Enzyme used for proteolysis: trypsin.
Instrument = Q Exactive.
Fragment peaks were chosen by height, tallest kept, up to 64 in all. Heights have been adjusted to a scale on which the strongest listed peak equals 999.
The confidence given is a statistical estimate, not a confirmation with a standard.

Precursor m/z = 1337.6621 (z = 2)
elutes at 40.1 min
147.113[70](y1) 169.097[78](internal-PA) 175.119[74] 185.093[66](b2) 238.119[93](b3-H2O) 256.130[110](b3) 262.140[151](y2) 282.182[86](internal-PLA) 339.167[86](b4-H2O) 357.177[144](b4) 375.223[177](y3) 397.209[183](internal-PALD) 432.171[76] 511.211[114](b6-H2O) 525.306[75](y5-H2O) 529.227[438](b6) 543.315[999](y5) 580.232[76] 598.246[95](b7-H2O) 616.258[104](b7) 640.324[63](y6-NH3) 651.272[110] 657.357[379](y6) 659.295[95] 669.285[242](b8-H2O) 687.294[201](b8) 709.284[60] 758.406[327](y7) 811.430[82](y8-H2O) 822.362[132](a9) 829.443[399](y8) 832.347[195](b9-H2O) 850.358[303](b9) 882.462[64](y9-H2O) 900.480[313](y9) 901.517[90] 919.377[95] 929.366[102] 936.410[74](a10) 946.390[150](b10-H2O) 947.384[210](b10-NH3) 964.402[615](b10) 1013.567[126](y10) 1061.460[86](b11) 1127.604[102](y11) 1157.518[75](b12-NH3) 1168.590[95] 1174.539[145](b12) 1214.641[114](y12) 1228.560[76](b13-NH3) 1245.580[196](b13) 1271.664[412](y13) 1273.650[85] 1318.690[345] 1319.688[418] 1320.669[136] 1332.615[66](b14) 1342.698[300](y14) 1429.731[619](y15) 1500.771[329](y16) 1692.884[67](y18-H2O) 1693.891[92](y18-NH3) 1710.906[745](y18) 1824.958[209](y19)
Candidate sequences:
  PSATGDSAYNPLASAGSNLAATNPALDK, 0.99
Mods: none
Chemical formula: C113H180N32O43
Theoretical neutral mass: 2673.2882 Da
Backbone bonds with an ion: 24 of 27
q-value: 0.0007
Neutral mass: 2673.310 Da